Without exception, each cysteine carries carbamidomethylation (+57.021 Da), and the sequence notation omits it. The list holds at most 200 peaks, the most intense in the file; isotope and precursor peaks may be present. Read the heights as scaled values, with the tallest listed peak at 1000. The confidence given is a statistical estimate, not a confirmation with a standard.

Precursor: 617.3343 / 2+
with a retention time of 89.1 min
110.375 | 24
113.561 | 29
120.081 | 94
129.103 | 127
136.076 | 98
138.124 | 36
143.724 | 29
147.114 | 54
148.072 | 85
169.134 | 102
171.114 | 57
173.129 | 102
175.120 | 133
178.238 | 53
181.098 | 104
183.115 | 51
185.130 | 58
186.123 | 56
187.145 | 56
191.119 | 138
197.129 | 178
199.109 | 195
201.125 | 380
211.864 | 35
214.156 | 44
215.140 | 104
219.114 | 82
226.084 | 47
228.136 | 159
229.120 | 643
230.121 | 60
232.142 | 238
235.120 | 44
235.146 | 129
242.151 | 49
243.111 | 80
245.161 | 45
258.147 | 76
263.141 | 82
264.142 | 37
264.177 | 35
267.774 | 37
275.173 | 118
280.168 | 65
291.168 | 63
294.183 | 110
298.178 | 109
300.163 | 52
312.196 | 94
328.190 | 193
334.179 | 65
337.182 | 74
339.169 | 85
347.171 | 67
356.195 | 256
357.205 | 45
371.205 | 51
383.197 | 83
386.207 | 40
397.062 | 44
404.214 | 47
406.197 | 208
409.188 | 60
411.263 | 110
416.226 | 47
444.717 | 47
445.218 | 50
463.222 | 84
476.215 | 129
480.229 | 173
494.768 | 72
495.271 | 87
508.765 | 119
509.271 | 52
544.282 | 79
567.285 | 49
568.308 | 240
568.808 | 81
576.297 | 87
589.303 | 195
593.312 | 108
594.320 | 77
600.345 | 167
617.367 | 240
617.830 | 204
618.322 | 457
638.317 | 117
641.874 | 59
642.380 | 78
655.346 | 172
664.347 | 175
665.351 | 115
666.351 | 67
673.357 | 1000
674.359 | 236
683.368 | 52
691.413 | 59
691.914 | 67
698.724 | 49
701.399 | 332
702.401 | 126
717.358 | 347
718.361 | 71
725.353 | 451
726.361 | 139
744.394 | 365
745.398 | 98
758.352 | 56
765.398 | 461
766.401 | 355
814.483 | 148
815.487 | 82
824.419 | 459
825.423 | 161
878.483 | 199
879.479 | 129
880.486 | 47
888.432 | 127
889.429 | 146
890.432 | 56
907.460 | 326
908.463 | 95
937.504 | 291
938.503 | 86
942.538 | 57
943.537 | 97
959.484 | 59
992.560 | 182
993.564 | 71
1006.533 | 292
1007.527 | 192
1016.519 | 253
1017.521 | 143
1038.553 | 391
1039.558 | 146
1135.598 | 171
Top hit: LNQLTALAM(+15.99)SR
Probability correct: 99%
Also possible: none close
Monoisotopic mass: 1232.6547 Da
Cleavages seen: 8 of 10
Observed mass: 1232.654 Da
Marked peaks:
- y1, 175.120
- b2, 228.136
- b3-NH3, 339.169
- b3, 356.195
- y7^2, 383.197
- y3, 409.188
- y4-CH4SO, 416.226
- y4, 480.229
- y9-H2O^2, 494.768
- y9-H2O^2 isotope, 495.271
- y5, 593.312
- y5 isotope, 594.320
- y6, 664.347
- y6 isotope, 665.351
- y6 2nd isotope, 666.351
- y7-CH4SO, 701.399
- y7-CH4SO isotope, 702.401
- y7, 765.398
- y7 isotope, 766.401
- y8-CH4SO, 814.483
- y8-CH4SO isotope, 815.487
- y8, 878.483
- y8 isotope, 879.479
- y8 2nd isotope, 880.486
- y9-CH4SO, 942.538
- y9, 1006.533
Probably co-isolated: VPTIVSAYEQK [z=2] - y1 147.114, b2 197.129, y2 275.173, b3 298.178, y3 404.214, b4 411.263, y4 567.285, y5 638.317, y6 725.353, y7 824.419, y8 937.504, y9 1038.553

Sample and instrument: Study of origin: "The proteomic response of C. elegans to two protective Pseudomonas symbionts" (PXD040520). Species: Caenorhabditis elegans. The enzyme used for digestion was trypsin. Fragmentation was carried out by HCD, with Orbitrap Fusion Lumos as the instrument.